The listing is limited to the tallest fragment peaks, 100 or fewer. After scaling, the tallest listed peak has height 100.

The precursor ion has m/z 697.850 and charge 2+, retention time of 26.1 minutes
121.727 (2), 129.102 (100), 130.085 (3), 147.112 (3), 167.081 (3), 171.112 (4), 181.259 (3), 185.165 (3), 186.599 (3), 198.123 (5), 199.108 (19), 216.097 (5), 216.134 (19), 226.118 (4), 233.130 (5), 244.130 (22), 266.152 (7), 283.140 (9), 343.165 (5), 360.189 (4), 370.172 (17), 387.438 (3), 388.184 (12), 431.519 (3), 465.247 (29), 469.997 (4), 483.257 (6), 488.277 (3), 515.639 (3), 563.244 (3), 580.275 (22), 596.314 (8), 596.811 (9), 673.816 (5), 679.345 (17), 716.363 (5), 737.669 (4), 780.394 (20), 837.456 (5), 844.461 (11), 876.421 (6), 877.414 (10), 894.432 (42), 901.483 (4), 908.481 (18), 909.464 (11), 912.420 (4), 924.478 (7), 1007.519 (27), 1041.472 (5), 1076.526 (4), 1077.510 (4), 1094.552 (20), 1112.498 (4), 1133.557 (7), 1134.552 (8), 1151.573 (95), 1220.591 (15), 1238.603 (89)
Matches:
1. (cam)-VSGSLNTVDGNFK | moderate, 70%
2. none of these | very low, 30%
Peak annotations: 129.10 [a1], 130.09 [y1-NH3], 147.11 [y1], 216.10 [int. NT], 216.13 [a2], 226.12 [b2-H2O], 244.13 [b2], 283.14 [b3-H2O], 360.19 [a4], 370.17 [b4-H2O], 388.18 [b4], 465.25 [y4], 483.26 [b5-H2O], 563.24 [y5-NH3], 580.28 [y5], 679.35 [y6], 716.36 [b7], 780.39 [y7], 876.42 [y8-H2O], 877.41 [y8-NH3], 894.43 [y8], 1007.52 [y9], 1077.51 [y10-NH3], 1094.55 [y10], 1133.56 [y11-H2O], 1134.55 [y11-NH3], 1151.57 [y11], 1220.59 [y12-H2O], 1238.60 [y12]

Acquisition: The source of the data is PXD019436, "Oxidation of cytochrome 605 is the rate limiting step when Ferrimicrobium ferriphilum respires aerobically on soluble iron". Source organism: Ferrimicrobium acidiphilum DSM 19497. The sample: strain: DSM 19497; material: cells. The digest was prepared with trypsin. Fragment spectra were generated by HCD and measured on Orbitrap Fusion.